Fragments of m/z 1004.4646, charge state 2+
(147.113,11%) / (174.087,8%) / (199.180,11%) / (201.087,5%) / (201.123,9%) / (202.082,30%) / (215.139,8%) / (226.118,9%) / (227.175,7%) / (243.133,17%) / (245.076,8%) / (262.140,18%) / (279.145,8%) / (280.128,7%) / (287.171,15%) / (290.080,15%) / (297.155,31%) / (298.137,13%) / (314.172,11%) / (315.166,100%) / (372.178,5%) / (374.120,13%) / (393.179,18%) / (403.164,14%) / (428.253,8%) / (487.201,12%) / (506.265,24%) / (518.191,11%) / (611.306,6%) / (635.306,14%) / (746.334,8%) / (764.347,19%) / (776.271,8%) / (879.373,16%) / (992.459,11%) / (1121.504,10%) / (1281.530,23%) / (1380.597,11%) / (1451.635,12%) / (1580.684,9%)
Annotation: [(147.113, "y1 +K"), (262.140, "y2 +D"), (393.179, "y3 +M"), (506.265, "y4 +L"), (635.306, "y5 +E"), (764.347, "y6 +E"), (879.373, "y7 +D"), (992.459, "y8 +L"), (1121.504, "y9 +E"), (1281.530, "y10 +C(+57.02)"), (1380.597, "y11 +V"), (1451.635, "y12 +A"), (1580.684, "y13 +E"), (202.082, "b2 +NS"), (315.166, "b3 +L"), (428.253, "b4 +I"), (746.334, "y6-H2O"), (297.155, "b3-H2O"), (298.137, "b3-NH3"), (611.306, "b6-NH3"), (174.087, "a2"), (287.171, "a3"), (199.180, "int(LI-CO)"), (201.087, "int(EA)"), (201.123, "int(SL)"), (215.139, "int(IE-CO)"), (227.175, "int(LI)"), (243.133, "int(IE)"), (245.076, "int(DE)"), (290.080, "int(C(+57.02)E)"), (314.172, "int(IEA)"), (372.178, "int(EEL)"), (374.120, "int(DEE)"), (403.164, "int(C(+57.02)EL)"), (487.201, "int(ELDE)"), (518.191, "int(C(+57.02)ELD)")]
Proposed peptide: NSLIEAVC(+57.02)ELDEELMDK - 99%
Modifications: carbamidomethylation on C8 | Formula: C83H138N20O33S2 | Monoisotopic mass: 2006.9177 Da | Intensity explained: 95% | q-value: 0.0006 | Measured neutral mass: 2006.915 Da | Residues whose order the peaks leave open: N1-S2

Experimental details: Sample details: organism: Bacillus sp. Protein cleavage by trypsin.